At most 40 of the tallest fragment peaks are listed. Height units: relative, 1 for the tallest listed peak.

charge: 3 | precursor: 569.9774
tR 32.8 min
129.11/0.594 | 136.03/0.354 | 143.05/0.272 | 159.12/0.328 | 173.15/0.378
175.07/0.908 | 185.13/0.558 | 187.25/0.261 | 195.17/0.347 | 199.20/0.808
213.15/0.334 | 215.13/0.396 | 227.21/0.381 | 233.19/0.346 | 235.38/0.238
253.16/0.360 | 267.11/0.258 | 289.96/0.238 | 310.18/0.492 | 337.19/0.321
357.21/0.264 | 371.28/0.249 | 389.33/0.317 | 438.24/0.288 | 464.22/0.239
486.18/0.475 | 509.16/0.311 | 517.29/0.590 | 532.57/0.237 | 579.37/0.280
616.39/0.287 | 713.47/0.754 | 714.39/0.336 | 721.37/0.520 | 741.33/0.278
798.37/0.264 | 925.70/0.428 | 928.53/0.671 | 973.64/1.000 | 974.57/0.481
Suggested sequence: LLAQGHDPYPVKVDR
Posterior probability: 99%
Other possibilities: none
PTMs: none; Molecular formula: C77H122N22O22; Calculated mass: 1706.9104 Da; Share of listed intensity explained: 49%; Bonds covered: 9 of 14; Measured neutral mass: 1706.910 Da
Labelled peaks:
y1: 175.07
y2: 289.96
y3: 389.33
y3++: 195.17
y4: 517.29
y5: 616.39
y6: 713.47
y6++: 357.21
y8: 973.64
y13++: 741.33
y14++: 798.37
y14+++: 532.57
b2: 227.21
y3-H2O: 371.28
a2: 199.20
immonium Y: 136.03
y6 M+1: 714.39
y8 M+1: 974.57

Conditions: Organism of origin: Mycolicibacterium smegmatis. Sample details: material: whole cells; medium: Middlebrook 7H9; time: mid-exponential phase (OD600 0.8); genotype: wild type. Digest: trypsin. MS instrument: Orbitrap Fusion. MS2 resolution: low (0.5 m/z tolerance).